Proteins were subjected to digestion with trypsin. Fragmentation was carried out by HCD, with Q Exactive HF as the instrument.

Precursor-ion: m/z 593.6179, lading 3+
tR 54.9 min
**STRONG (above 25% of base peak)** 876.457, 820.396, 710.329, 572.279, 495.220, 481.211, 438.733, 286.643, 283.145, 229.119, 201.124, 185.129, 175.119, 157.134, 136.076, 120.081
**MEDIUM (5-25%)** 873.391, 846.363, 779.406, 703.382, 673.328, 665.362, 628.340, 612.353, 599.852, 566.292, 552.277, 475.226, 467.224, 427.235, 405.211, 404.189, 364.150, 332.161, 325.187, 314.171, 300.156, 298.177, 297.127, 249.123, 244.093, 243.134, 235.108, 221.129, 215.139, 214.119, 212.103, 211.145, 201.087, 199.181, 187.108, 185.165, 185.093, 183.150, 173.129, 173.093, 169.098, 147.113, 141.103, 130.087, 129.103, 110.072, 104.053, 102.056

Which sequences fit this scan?
1) ALEMASNELFTPAGGDR	0.99

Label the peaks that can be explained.
102.056 [imm(E)], 104.053 [imm(M)], 120.081 [imm(F)], 157.134 [a(2)], 175.119 [y(1)], 185.129 [b(2)], 286.643 [y(6)^2+], 314.171 [b(3)], 404.189 [y(4)], 475.226 [y(5)], 572.279 [y(6)], 673.328 [y(7)], 820.396 [y(8)], 846.363 [b(8)]

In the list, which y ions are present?
y1, y4, y5, y6, y7 and y8.